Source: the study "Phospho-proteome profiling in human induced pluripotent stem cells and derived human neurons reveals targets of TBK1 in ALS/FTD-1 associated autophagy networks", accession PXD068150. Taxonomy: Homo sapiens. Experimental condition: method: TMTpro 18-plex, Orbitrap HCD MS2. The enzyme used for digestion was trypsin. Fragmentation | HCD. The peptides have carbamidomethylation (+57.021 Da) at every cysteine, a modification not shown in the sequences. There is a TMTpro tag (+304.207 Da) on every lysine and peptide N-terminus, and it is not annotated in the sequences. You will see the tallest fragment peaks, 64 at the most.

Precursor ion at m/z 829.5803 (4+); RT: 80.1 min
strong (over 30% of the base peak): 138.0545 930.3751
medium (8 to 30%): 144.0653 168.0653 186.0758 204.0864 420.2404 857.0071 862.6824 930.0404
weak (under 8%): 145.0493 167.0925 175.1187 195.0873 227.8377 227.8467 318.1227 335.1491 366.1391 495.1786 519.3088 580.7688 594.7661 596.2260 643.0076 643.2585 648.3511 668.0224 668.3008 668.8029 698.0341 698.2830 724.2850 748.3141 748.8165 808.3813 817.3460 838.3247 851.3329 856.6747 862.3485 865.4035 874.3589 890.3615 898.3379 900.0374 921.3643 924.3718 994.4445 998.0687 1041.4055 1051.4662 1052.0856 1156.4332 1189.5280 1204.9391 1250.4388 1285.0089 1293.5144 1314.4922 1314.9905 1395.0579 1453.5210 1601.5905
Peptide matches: {"DVECGEGHFCHDN[Glycan:HexNAc2Hex2]QTCCR": "90%"}
Modifications: an N-glycan of composition HexNAc2Hex2 on N13; Formula: C123[13C]7H200N34[15N]2O57S4; Calculated mass: 3314.2916 Da; Precursor error: +0.1 ppm; Bond coverage: 16 of 17; Measured neutral mass: 3314.292 Da; Residues whose order the peaks leave open: H11-D12
Annotated peaks: 138.0545: HexNAc fragment oxonium; 144.0653: HexNAc fragment oxonium; 167.0925: internal GH-CO; 168.0653: HexNAc-2H2O oxonium; 175.1187: y1; 186.0758: HexNAc-H2O oxonium; 195.0873: internal GH; 204.0864: HexNAc oxonium; 318.1227: y2-NH3; 335.1491: y2; 366.1391: HexHexNAc oxonium; 420.2404: b1; 495.1786: y3; 519.3088: b2; 594.7661: b8^2+; 596.2260: y4; 648.3511: b3; 668.3008: b9^2+; 668.8029: b9^2+ isotope; 724.2850: y5; 748.3141: b10^2+; 748.8165: b10^2+ isotope; 808.3813: b4; 838.3247: y6; 862.3485: Y0^3+; 865.4035: b5; 874.3589: b12^2+; 930.0404: Y1^3+; 994.4445: b6; 1051.4662: b7; 1250.4388: y9